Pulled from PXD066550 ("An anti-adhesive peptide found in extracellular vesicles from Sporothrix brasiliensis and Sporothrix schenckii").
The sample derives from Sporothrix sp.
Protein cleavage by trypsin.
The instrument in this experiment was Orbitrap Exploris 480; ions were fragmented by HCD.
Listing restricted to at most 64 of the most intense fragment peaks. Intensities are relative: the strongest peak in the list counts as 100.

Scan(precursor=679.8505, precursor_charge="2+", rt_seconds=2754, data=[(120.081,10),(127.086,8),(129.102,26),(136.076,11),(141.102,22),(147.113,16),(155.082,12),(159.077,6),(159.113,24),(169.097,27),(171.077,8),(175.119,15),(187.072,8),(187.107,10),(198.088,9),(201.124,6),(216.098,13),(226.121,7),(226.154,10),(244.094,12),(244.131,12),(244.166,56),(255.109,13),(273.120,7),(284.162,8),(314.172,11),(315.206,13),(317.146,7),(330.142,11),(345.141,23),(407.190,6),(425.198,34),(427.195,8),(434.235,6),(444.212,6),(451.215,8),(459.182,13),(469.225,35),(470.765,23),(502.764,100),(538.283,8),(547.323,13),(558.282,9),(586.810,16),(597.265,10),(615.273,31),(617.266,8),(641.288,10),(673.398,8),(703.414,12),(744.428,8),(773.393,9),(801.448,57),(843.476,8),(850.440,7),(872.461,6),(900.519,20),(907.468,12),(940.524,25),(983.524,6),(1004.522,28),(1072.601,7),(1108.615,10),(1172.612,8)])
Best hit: [Carbamyl]-ATGGEVGASSALAPK
Estimated probability: 0.85
Elemental formula: C56H95N17O22
Theoretical neutral mass: 1357.6838 Da
Precursor mass error: +2.0 ppm
Bonds covered: 10 of 14
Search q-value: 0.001
Residues the ladder does not order: A1-T2, S9-L12
Fragment ions: 147.113: y1 | 244.166: y2 | 315.206: y3 | 673.398: y7 | 744.428: y8 | 801.448: y9 | 900.519: y10 | 216.098: b2 | 273.120: b3 | 330.142: b4 | 459.182: b5 | 615.273: b7 | 129.102: y1-H2O | 226.154: y2-H2O | 198.088: b2-H2O | 255.109: b3-H2O | 597.265: b7-H2O | 244.094: internal GGE | 317.146: internal ASSA | 345.141: internal TGGE